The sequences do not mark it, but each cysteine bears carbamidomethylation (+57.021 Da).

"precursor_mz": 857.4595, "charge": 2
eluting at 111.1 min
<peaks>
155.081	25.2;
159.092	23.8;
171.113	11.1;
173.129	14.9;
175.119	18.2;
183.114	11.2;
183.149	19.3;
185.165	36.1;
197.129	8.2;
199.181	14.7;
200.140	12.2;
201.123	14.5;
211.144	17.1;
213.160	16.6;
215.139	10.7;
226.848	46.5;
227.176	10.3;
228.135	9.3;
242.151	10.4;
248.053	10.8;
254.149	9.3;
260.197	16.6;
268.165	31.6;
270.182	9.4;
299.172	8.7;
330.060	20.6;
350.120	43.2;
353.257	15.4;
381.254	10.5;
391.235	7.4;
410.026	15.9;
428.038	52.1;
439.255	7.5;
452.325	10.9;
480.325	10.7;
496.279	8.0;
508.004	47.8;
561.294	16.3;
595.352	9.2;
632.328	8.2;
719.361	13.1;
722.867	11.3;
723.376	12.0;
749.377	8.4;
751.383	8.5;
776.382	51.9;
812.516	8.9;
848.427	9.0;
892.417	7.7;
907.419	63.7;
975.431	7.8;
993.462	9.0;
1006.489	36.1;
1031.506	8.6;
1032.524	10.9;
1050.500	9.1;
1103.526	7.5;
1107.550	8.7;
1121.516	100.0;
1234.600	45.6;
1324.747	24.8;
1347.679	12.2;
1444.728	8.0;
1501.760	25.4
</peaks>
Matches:
* LVGPLIDVMGSAGEDLK - very high
Calculated mass: 1712.9019 Da | Intensity explained: 53% | Source protein: Alanine--tRNA ligase (alaS, Q8X3W8) | Residues: 334-350 | Organism: Escherichia coli | Precursor neutral mass: 1712.904 Da | Stretches of unproven order: L1-V2, G13-D15, L16-K17
Annotated peaks: {"155.081": "internal-GP", "183.149": "internal-PL-CO", "185.165": "a2", "199.181": "internal-LI-CO", "211.144": "internal-PL", "213.160": "b2", "227.176": "internal-LI", "254.149": "internal-VGP", "260.197": "y2", "268.165": "internal-GPL", "270.182": "b3", "439.255": "internal-PLID", "452.325": "a5", "480.325": "b5", "561.294": "y5", "632.328": "y6", "719.361": "y7", "722.867": "y14(2+)", "751.383": "y15(2+)", "776.382": "y8", "907.419": "y9", "1006.489": "y10", "1121.516": "y11", "1234.600": "y12", "1347.679": "y13", "1444.728": "y14", "1501.760": "y15"}

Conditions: Species: Escherichia coli. The proteins were cleaved with trypsin. Fragmentation: HCD.